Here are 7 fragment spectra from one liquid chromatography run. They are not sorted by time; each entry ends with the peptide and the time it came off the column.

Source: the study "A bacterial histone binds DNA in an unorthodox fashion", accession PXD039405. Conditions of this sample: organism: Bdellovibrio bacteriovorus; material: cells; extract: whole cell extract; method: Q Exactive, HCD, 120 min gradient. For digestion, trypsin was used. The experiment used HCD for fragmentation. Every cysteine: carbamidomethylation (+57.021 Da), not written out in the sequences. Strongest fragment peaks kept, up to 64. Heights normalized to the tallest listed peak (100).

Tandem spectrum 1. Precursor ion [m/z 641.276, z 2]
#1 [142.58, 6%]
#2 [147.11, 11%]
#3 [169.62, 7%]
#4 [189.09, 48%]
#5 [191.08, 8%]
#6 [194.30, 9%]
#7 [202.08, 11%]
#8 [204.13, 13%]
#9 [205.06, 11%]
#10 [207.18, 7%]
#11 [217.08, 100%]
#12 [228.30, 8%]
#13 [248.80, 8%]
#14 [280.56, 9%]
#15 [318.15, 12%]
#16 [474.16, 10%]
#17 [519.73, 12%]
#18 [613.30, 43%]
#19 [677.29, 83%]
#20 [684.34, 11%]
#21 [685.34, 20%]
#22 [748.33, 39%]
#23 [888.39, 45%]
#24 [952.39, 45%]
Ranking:
* SELGM[Oxidation]APM[Oxidation]NDGK (high)
Peak labels:
  217.08 b2
  677.29 y6
  189.09 a2
  888.39 y9-CH4SO
  952.39 y9
  613.30 y6-CH4SO
  748.33 y7
  204.13 y2
  318.15 int. LGM[Oxidation]
  147.11 y1
  205.06 int. GM[Oxidation]
  474.16 int. PM[Oxidation]ND
tR = 44.1 min

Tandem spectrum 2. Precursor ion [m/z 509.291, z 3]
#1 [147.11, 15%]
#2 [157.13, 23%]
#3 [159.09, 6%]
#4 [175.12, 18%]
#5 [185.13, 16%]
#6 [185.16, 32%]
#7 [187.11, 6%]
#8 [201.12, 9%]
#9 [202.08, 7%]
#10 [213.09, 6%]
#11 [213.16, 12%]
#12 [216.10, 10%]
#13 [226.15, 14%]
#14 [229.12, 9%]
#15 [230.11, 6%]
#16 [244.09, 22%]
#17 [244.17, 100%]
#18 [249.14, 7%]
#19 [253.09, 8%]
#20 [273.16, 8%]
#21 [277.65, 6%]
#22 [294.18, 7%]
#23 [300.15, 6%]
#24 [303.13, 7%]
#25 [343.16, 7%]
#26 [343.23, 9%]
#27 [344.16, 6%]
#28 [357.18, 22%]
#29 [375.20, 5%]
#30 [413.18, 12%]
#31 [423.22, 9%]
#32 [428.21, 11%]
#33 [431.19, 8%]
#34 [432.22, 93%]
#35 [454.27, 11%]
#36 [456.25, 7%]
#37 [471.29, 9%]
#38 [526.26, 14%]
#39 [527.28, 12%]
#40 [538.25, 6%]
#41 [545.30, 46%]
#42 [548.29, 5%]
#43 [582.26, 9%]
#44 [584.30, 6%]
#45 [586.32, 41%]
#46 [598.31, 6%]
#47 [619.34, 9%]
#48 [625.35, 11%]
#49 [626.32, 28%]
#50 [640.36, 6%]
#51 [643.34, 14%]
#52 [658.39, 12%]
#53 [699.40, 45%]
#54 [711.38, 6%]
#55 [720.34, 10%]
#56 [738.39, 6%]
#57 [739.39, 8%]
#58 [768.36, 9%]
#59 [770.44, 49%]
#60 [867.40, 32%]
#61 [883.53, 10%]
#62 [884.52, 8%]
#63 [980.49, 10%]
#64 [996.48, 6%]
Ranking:
* IVSNTGALALDQVPK (high)
Peak labels:
  244.17 y2
  770.44 y7
  699.40 y6
  586.32 y5
  185.16 a2
  626.32 b7-NH3
  357.18 int. LDQ
  147.11 y1
  226.15 y2-H2O
  643.34 b7
  213.16 b2
  454.27 y4-NH3
  883.53 y8
  343.23 y3
  471.29 y4
  456.25 int. LDQV
  303.13 int. SNT
  343.16 int. DQV
  230.11 int. TGA
  344.16 int. NTGA
  300.15 int. ALD
Another precursor seems to contribute: WVHDSIEILGAER [z=3] - y1 175.12, y3 375.20, b3 423.22, y4 432.22, y5 545.30, y6 658.39, b7 867.40, b8 980.49
tR = 93.7 min

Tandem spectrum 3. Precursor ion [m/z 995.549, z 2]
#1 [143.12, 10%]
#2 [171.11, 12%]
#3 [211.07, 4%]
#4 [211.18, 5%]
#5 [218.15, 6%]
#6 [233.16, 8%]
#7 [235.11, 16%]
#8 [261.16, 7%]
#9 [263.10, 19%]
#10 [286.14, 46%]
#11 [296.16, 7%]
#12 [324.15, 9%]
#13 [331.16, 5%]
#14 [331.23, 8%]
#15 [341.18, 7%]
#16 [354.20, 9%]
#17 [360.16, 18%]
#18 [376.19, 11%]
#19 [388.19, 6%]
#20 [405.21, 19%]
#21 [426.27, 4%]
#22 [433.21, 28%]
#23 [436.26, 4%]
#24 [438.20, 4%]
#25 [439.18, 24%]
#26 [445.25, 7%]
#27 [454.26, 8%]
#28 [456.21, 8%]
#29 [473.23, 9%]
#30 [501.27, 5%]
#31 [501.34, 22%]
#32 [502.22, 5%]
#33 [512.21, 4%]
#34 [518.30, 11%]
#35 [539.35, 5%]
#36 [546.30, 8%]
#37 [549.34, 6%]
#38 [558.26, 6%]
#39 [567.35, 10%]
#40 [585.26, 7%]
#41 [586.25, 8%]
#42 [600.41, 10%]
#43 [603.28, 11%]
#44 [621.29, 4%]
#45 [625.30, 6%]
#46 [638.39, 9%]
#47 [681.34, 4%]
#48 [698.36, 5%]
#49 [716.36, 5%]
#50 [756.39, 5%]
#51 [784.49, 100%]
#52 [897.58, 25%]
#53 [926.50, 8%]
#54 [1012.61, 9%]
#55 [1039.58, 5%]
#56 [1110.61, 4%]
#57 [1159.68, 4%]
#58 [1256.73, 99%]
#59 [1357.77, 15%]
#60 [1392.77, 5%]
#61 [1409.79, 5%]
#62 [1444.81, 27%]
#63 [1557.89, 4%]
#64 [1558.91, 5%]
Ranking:
* GIDFLSTPFDIPSVGLLAK (high)
Peak labels:
  784.49 y8
  1256.73 y12
  286.14 b3
  433.21 b4
  1444.81 y14
  897.58 y9
  501.34 y5
  263.10 int. DF
  405.21 a4
  360.16 int. PFD
  235.11 int. DF-CO
  1357.77 y13
  171.11 b2
  376.19 int. IDF
  518.30 a5
  567.35 int. PSVGLL
  143.12 a2
  600.41 y6
  1012.61 y10
  546.30 b5
  454.26 int. PSVGL
  331.23 y3
  233.16 int. FL-CO
  261.16 int. FL
  341.18 int. PSVG
  218.15 y2
  716.36 b7-H2O
  1557.89 y15
  1159.68 y11
tR = 142.0 min

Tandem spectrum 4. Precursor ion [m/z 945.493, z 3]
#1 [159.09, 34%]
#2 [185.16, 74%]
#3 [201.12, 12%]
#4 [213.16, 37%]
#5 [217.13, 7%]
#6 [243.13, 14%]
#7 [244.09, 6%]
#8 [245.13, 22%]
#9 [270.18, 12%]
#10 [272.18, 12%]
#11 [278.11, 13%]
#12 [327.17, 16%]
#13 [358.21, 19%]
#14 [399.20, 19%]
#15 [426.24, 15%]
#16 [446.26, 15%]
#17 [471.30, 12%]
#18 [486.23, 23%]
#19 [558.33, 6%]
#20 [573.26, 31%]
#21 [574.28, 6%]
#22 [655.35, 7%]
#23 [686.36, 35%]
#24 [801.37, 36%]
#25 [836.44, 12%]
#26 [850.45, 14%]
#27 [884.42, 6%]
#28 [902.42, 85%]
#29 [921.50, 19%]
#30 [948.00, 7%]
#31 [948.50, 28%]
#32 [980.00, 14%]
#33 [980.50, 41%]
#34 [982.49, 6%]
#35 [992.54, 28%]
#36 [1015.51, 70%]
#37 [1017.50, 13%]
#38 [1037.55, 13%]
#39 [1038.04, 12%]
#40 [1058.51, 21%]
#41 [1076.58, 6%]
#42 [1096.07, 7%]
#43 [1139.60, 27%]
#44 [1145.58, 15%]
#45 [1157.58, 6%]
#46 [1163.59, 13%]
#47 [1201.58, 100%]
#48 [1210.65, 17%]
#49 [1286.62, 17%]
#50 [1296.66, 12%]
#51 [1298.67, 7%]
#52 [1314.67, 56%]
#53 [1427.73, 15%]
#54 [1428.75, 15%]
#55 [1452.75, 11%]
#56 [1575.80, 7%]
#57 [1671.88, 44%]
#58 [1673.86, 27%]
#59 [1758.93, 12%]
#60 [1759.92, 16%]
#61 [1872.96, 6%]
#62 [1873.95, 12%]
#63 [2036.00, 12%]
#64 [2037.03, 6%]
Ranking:
* VIGSSIELYNSPFILWITDLSSHDK (high)
Peak labels:
  1201.58 y10
  902.42 y8
  185.16 a2
  1015.51 y9
  1314.67 y11
  1671.88 y14
  213.16 b2
  801.37 y7
  159.09 imm(W)
  573.26 y5
  486.23 y4
  245.13 int. PF
  358.21 int. PFI
  399.20 y3
  1145.58 b11-H2O
  426.24 b5-H2O
  243.13 int. IE
  278.11 int. YN
  1163.59 b11
  201.12 int. SI
  471.30 int. PFIL
  836.44 y14++
  1296.66 y11-H2O
  270.18 b3
  2036.00 y17
  1873.95 y16 isotope
  217.13 int. PF-CO
  1872.96 y16
  884.42 y8-H2O
tR = 141.2 min

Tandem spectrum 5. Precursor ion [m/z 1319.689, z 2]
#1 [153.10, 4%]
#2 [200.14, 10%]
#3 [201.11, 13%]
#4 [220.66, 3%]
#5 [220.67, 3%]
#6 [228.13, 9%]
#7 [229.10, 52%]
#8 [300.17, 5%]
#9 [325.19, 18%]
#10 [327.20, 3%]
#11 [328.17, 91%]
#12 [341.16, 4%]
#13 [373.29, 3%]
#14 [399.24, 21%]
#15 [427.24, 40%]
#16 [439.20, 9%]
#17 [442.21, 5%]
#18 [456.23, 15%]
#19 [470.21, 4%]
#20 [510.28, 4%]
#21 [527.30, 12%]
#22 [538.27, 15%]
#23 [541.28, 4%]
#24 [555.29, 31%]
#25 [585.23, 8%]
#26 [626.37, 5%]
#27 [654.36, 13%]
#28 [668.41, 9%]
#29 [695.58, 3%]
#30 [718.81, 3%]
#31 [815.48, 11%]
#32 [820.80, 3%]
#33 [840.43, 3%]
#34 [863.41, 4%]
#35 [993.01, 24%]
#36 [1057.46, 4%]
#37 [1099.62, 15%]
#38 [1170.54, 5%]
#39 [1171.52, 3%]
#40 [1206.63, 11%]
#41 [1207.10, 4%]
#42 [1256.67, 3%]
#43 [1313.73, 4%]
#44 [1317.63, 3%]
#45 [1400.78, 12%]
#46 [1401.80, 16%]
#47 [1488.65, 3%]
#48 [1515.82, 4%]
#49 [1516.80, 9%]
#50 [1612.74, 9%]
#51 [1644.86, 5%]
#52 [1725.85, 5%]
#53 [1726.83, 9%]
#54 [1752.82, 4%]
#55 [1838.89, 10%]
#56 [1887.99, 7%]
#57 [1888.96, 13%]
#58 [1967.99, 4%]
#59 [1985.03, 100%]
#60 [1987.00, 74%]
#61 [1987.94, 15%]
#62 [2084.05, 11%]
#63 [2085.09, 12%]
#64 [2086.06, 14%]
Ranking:
* NLPMVVPGWEDSTLGNIFTGHIIK (high)
Peak labels:
  1985.03 y18
  328.17 int. PMV
  427.24 int. PMVV
  555.29 b5
  993.01 y18++
  325.19 b3
  456.23 b4
  1099.62 y10
  538.27 b5-NH3
  654.36 b6
  1400.78 y13
  527.30 a5
  815.48 y7
  2084.05 y19
  200.14 a2
  228.13 b2
  439.20 b4-NH3
  668.41 y6
  585.23 int. PGWED
  1887.99 y17
  626.37 a6
  1644.86 y15
  1967.99 y18-NH3
  1515.82 y14
  470.21 int. PGWE
  341.16 int. PGW
  1313.73 y12
  373.29 y3
tR = 134.4 min

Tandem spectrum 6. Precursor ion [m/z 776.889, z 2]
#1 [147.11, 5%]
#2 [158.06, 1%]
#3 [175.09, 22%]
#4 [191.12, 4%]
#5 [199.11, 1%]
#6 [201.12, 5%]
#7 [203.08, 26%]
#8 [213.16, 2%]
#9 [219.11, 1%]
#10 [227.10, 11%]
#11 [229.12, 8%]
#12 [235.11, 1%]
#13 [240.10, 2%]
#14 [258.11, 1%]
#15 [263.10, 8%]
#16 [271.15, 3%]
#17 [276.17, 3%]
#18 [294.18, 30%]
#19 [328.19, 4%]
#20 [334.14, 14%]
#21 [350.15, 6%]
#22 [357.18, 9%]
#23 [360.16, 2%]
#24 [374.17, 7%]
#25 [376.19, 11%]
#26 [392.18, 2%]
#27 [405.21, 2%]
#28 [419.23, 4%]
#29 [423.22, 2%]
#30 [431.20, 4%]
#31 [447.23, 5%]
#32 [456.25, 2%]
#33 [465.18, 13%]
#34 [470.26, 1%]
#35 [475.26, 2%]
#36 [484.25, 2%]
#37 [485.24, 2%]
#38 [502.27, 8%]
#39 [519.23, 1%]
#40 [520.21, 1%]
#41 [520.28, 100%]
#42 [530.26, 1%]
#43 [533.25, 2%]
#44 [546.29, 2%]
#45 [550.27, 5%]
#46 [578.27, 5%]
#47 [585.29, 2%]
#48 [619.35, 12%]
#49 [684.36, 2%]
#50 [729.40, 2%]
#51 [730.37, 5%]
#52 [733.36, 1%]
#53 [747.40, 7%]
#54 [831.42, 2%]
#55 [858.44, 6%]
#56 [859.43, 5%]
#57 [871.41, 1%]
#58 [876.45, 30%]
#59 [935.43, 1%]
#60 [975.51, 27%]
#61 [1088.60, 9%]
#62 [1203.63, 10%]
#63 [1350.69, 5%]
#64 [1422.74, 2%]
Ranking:
* MAFDLVEQVPEFK (high)
Peak labels:
  520.28 y4
  294.18 y2
  876.45 y7
  975.51 y8
  203.08 b2
  175.09 a2
  334.14 int. AFD
  465.18 b4
  619.35 y5
  227.10 int. PE
  376.19 int. FDL
  1203.63 y10
  1088.60 y9
  357.18 int. VEQ
  263.10 int. FD
  229.12 int. DL
  502.27 y4-H2O
  747.40 y6
  374.17 int. PEF
  858.44 y7-H2O
  350.15 b3
  578.27 b5
  447.23 int. AFDL
  730.37 y6-NH3
  1350.69 y11
  201.12 int. DL-CO
  147.11 y1
  328.19 int. DLV
  191.12 int. AF-CO
  276.17 y2-H2O
  405.21 y3-H2O
  240.10 int. EQ-H2O
  729.40 y6-H2O
  423.22 y3
  456.25 int. VEQV
  475.26 int. FDLV
  213.16 int. LV
  199.11 int. PE-CO
  258.11 int. EQ
  219.11 int. AF
  235.11 int. FD-CO
tR = 128.2 min

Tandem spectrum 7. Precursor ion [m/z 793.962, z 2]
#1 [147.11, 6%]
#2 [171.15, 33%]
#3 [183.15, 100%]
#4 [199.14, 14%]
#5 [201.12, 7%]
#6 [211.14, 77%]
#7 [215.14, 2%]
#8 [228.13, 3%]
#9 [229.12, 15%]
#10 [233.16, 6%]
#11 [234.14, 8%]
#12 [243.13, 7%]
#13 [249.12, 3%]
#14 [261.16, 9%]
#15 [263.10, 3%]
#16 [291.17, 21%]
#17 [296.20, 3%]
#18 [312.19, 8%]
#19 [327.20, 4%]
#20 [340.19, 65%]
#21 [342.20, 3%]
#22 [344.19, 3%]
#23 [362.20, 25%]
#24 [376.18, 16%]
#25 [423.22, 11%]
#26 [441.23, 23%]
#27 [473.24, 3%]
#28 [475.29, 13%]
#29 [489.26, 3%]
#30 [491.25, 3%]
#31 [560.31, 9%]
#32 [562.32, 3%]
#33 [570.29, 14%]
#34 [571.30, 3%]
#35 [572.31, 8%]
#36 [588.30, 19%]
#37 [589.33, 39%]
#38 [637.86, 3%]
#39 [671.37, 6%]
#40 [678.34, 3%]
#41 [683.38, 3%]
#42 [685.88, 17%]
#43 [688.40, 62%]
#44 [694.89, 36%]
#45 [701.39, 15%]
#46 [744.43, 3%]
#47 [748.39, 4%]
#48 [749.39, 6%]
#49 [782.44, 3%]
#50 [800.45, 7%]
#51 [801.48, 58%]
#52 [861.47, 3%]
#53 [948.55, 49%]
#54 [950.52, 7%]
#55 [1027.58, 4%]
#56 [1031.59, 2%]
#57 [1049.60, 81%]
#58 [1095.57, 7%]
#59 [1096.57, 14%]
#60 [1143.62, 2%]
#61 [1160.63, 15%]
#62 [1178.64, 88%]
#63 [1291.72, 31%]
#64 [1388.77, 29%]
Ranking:
* VVPLETFIVNLAGSK (high)
Peak labels:
  183.15 int. PL-CO
  1178.64 y11
  1049.60 y10
  211.14 int. PL
  340.19 int. PLE
  688.40 y7
  801.48 y8
  948.55 y9
  589.33 y6
  694.89 y13++
  171.15 a2
  1291.72 y12
  1388.77 y13
  362.20 y4
  441.23 int. PLET
  291.17 y3
  588.30 int. PLETF
  685.88 y13-H2O++
  701.39 int. PLETFI
  1160.63 y11-H2O
  199.14 b2
  475.29 y5
  261.16 int. FI
  572.31 y6-NH3
  234.14 y2
  243.13 int. LE
  147.11 y1
  233.16 int. FI-CO
  671.37 y7-NH3
  327.20 int. IVN
  296.20 b3
  228.13 int. NL
  249.12 int. TF
  491.25 int. LETF
  744.43 y14++
  1031.59 y10-H2O
  215.14 int. LE-CO
tR = 136.2 min